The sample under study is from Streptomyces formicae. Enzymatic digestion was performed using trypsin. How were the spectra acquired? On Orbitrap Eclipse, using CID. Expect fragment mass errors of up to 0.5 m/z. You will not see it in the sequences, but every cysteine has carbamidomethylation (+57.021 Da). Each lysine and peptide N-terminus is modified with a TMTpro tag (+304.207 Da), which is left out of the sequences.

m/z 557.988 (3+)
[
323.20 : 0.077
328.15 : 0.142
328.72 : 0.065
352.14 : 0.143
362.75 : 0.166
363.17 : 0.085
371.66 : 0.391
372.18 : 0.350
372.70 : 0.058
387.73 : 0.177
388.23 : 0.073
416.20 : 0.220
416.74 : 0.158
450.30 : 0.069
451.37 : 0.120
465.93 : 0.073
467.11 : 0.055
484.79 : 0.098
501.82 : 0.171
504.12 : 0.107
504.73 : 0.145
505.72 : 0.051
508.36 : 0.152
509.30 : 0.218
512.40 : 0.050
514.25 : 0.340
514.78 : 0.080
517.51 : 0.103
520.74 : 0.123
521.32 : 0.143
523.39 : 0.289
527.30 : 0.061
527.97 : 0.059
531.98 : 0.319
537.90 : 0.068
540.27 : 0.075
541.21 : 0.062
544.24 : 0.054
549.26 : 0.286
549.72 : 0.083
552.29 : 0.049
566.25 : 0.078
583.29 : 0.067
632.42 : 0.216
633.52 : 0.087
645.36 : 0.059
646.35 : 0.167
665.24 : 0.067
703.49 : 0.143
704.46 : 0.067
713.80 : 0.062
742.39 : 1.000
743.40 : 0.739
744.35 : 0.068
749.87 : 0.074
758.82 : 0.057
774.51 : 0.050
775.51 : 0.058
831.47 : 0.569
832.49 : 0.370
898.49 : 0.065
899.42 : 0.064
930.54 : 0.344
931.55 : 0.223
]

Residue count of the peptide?
Its length is 13 residues.

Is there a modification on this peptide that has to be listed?
No modification to report.

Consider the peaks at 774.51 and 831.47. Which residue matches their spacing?
The gap is 56.96, which matches glycine (G), residue mass 57.02.

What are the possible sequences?
VLDAAGVPHGLYR (99%)

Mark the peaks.
371.66,y6++
416.20,b6++
451.37,y3
465.93,b7++
508.36,y4
514.25,b8++
517.51,b2
520.74,y10++
632.42,b3
633.52,b3 iso1
645.36,y5
703.49,b4
704.46,b4 iso1
742.39,y6
774.51,b5
831.47,b6
832.49,b6 iso1
898.49,y8
930.54,b7
931.55,b7 iso1

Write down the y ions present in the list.
y3, y4, y5, y6, y8 and y10.

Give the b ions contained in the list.
b2, b3, b4, b5, b6, b7 and b8.

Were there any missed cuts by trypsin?
No, none.

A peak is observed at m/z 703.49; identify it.
The signal at m/z 703.49 is annotated b4: the first 4 residues (VLDA), charge 1+.